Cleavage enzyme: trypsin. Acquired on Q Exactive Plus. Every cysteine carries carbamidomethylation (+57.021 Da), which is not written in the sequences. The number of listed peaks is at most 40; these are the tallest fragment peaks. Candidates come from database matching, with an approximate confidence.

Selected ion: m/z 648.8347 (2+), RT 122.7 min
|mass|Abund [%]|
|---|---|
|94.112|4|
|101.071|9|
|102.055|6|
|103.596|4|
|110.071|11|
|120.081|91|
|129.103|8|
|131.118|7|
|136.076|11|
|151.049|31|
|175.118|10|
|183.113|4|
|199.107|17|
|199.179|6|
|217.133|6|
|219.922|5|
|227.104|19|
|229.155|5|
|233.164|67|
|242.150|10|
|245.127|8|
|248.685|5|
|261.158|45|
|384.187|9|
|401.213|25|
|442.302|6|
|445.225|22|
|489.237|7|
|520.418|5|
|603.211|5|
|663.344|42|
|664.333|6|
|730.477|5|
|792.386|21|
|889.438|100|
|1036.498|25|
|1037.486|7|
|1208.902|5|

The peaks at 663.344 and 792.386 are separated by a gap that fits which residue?
The spacing of 129.042 matches glutamate (E), whose residue mass is 129.043.

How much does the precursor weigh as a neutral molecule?
1295.655 Da, obtained as 2 × (m/z − 1.00728).

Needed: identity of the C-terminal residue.
Arginine (R)

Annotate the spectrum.
y1 (175.118) | y3 (401.213) | y5 (663.344) | y6 (792.386) | y7 (889.438) | y7^2 (445.225) | y8 (1036.498) | b2 (261.158) | y3-NH3 (384.187) | a2 (233.164) | internal PE-CO (199.107) | internal FP-CO (217.133) | internal PE (227.104) | internal FP (245.127) | internal PEYV (489.237) | Imm-E (102.055) | Imm-F (120.081) | Imm-Y (136.076)

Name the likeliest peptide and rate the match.
1. FLFPEYVPER	99%

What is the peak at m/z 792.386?
That's y6 at m/z 792.386, in other words the last 6 residues (EYVPER), charge 1+.